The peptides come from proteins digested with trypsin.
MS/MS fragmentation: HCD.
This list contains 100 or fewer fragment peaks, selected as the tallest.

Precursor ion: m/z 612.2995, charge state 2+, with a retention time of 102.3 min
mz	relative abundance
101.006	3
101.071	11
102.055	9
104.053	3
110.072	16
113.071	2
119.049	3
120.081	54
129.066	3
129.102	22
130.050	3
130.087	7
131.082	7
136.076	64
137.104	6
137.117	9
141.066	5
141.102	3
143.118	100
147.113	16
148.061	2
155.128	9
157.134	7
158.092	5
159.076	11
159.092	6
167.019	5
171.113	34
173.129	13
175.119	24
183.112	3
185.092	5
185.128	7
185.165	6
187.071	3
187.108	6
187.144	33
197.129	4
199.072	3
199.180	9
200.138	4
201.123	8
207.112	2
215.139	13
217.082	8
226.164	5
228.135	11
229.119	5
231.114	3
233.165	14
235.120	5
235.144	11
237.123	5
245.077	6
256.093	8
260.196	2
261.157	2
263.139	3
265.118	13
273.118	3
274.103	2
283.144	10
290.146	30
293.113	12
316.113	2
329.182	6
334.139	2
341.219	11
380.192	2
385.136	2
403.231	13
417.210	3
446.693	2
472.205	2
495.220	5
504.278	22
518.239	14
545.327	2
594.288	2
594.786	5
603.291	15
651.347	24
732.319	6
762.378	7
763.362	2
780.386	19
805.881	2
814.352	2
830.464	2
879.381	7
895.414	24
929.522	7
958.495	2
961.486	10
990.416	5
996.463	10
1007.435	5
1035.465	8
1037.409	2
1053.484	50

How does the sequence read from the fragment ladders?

The 2+ precursor at m/z 612.2995 corresponds to a neutral mass of 1222.584 Da.

Here is the y series, read from the C-terminus and starting from water plus a proton (19.018):
y1 175.119: +156.101 = R
y2 290.146: +115.027 = possibly D
y3 403.231: +113.085 = L/I
y4 504.278: +101.047 = T
y5 651.347: +147.069 = F
y6 780.386: +129.039 = E
y7 895.414: +115.028 = D
y8 996.463: +101.049 = T
y9 1053.484: +57.021 = G
Remaining mass between the last y ion and MH+: 170.11 = a gap (could be A + V, or G + L/I, in either order)

The b series is read from the N-terminus and starts from a proton (1.007):
b2 171.113: +170.106 = a gap (could be A + V, or G + L/I, in either order)
b3 228.135: +57.022 = G
b4 329.182: +101.047 = T

From these steps alone: (170.106 Da)GTDEFTL(115.027 Da)R. Read L as L or I.

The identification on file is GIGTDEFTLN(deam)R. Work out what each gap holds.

The gap of 170.106 is GI, calculated 170.106.
The gap of 115.027 is N(deam), calculated 115.027.
Its calculated mass is 1222.583 Da, and the precursor gives 1222.584.

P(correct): 99%
Annotation: 102.055 = imm E | 120.081 = imm F | 131.082 = internal GT-28 | 141.066 = internal GT-18 | 143.118 = a2 | 158.092 = y1-17 | 159.076 = internal GT | 171.113 = b2 | 175.119 = y1 | 187.144 = internal TL-28 | 197.129 = internal TL-18 | 199.072 = internal TD-18 | 200.138 = a3 | 201.123 = internal LN(deam)-28 | 215.139 = internal TL | 217.082 = internal TD | 228.135 = b3 | 229.119 = internal LN(deam) | 245.077 = internal DE | 256.093 = internal GTD-18 | 273.118 = y2-17 | 274.103 = internal GTD | 290.146 = y2 | 329.182 = b4 | 403.231 = y3 | 504.278 = y4 | 518.239 = y9-18^2 | 603.291 = prec-18^2 | 651.347 = y5 | 762.378 = y6-18 | 763.362 = y6-17 | 780.386 = y6 | 895.414 = y7 | 996.463 = y8 | 1035.465 = y9-18 | 1053.484 = y9